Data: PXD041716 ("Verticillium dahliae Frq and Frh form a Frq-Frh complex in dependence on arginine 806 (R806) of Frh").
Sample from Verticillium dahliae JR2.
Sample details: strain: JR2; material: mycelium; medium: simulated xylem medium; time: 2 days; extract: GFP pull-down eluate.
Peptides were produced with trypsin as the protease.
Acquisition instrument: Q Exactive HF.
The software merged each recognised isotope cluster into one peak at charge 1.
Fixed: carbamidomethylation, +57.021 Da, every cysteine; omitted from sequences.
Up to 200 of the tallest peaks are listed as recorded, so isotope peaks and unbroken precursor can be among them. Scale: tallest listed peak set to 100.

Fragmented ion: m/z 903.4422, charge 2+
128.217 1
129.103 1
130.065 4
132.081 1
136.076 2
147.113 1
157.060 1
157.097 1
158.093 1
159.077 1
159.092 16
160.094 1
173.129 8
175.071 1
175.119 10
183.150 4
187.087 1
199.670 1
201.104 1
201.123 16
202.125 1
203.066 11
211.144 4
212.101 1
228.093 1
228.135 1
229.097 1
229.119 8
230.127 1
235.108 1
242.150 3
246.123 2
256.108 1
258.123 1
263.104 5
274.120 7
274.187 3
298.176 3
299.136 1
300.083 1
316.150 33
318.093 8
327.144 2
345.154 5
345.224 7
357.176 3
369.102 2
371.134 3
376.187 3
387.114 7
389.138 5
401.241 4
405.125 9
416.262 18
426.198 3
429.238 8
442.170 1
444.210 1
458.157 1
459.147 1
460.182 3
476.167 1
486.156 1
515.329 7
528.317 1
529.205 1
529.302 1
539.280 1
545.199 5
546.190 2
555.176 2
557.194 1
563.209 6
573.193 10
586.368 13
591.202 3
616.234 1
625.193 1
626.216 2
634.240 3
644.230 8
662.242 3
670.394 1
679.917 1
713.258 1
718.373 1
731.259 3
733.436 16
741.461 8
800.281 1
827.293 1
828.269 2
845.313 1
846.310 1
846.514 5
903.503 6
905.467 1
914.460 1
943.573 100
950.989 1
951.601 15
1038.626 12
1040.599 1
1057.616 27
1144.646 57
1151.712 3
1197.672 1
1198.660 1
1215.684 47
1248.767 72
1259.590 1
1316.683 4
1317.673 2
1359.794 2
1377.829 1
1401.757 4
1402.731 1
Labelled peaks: y1 +R = 175.119, y2 +V = 274.187, y3 +A = 345.224, y4 +A = 416.262, y5 +V = 515.329, y6 +A = 586.368, y7 +F = 733.436, y8 +I = 846.514, y9 +P = 943.573, y10 +N = 1057.616, y11 +S = 1144.646, y12 +A = 1215.684, y13 +W = 1401.757, b2 +SD = 203.066, b3 +D = 318.093, b4 +S = 405.125, b5 +W = 591.202, b6 +A = 662.242, y1-NH3 = 158.093, y12-H2O = 1197.672, y12-NH3 = 1198.660, b3-H2O = 300.083, b4-H2O = 387.114, b5-H2O = 573.193, b6-H2O = 644.230, b7-H2O = 731.259, b8-H2O = 845.313, a2 = 175.071, a5 = 563.209, int(AS) = 159.077, int(PI-CO) = 183.150, int(PI) = 211.144, int(NP) = 212.101, int(WA-CO) = 230.127, int(AVA) = 242.150, int(SW-CO) = 246.123, int(SW-H2O) = 256.108, int(WA) = 258.123, int(SW) = 274.120, int(SNP) = 299.136, int(SWA-H2O) = 327.144, int(SWA) = 345.154, int(DSWA) = 460.182, int(PIFAV) = 528.317, imm. W = 159.092, imm. W isotope = 160.094
Assignment: SDDSWASNPIFAVAAVR
P(correct): 99%
Also possible: none in contention
Elemental formula: C80H120N22O26
Precursor mass error: -2.5 ppm
Matched intensity: 60%
Bond coverage: 15 of 16
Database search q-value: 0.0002
Observed mass: 1804.870 Da